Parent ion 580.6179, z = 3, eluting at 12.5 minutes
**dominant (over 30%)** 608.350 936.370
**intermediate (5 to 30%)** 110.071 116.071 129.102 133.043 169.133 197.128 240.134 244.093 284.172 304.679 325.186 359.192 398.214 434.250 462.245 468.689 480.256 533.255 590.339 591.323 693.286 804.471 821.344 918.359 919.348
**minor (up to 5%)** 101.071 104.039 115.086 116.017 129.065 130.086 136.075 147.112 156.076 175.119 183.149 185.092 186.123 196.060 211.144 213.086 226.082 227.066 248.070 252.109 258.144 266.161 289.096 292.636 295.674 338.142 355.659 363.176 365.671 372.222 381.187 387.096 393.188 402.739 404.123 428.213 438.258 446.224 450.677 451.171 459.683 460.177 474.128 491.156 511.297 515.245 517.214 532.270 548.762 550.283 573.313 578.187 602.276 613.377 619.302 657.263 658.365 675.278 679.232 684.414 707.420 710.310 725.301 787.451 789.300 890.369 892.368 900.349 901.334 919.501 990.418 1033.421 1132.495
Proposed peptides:
- KETSSC(cam)QDPVPINHK	99%
Mods: carbamidomethylation on C6
Elemental formula: C72H118N22O26S
Theoretical neutral mass: 1738.8308 Da
Error: +0.6 ppm
Matched intensity: 79%
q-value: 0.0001
Source protein: A-kinase anchor protein SPHKAP (SPHKAP, Q2M3C7)
Protein positions: 1403-1417
Measured neutral mass: 1738.832 Da
Interpreted peaks: 608.35 y5 | 936.37 b8 | 804.47 y7 | 129.10 y1-H2O | 169.13 int(PV-CO) | 304.68 y5++ | 398.21 y3 | 591.32 y5-NH3 | 693.29 b6 | 468.69 b8++ | 821.34 b7 | 533.26 b5 | 462.25 int(PINH) | 284.17 y2 | 197.13 int(PV) | 110.07 immonium H | 918.36 b8-H2O | 919.35 b8-NH3 | 133.04 immonium C(cam) | 359.19 b3 | 244.09 int(QD) | 325.19 int(PIN) | 240.13 b2-H2O | 101.07 immonium Q | 404.12 int(C(cam)QD) | 517.21 b9++ | 147.11 y1 | 707.42 y6 | 1132.50 b10 | 511.30 y4 | 515.25 b5-H2O | 446.22 b4 | 459.68 b8-H2O++ | 266.16 y2-H2O | 919.50 y8 | 252.11 int(NH) | 460.18 b8-NH3++ | 258.14 b2 | 491.16 int(SC(cam)QD) | 183.15 int(PI-CO) | 381.19 y3-NH3 | 675.28 b6-H2O | 338.14 b6-H2O++ | 130.09 y1-NH3 | 402.74 y7++ | 1033.42 b9 | 289.10 int(C(cam)Q) | 185.09 int(DP-CO) | 213.09 int(DP) | 248.07 int(SC(cam)) | 787.45 y7-NH3 | 428.21 b4-H2O | 658.37 int(PVPINH) | 211.14 int(PI)

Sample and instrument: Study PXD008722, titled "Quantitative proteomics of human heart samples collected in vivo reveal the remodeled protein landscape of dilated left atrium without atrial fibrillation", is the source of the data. This sample is of Homo sapiens origin. The sample: material: right atrium biopsy; clinical group: mitral valve regurgitation; fraction: 2. The digestion used trypsin. Instrument: Q Exactive; fragmentation: HCD.